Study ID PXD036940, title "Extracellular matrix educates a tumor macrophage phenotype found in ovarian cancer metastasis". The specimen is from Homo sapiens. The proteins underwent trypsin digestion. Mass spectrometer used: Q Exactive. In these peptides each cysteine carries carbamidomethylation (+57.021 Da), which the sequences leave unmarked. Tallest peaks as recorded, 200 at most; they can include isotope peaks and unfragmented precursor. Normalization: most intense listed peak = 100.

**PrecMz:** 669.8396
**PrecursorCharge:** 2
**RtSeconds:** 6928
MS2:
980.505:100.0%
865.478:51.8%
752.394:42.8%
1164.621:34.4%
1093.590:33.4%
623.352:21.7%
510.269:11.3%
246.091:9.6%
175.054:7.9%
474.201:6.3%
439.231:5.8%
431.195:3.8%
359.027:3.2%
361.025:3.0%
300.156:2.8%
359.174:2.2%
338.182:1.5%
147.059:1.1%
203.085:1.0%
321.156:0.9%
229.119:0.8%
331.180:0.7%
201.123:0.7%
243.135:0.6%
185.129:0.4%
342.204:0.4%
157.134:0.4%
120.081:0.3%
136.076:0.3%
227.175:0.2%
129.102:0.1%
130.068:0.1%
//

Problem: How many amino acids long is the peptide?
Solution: The peptide has 11 residues.

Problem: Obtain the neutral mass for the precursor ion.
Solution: In daltons, 1337.665, from (m/z − 1.00728) × 2.

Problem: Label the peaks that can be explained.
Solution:
136.08: imm. Y
147.06: a1
157.13: internal-AL-28
175.05: b1
185.13: internal-AL
201.12: internal-LD-28
229.12: internal-LD
243.14: internal-IE
246.09: b2
300.16: internal-ALD
321.16: y2-17
331.18: a3
338.18: y2
342.20: internal-LDI
359.17: b3
439.23: y3
474.20: b4
510.27: y4
623.35: y5
752.39: y6
865.48: y7
980.51: y8
1093.59: y9
1164.62: y10

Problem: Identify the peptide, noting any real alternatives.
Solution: (+43.01)-MALDIEIATYR - highly likely, 90%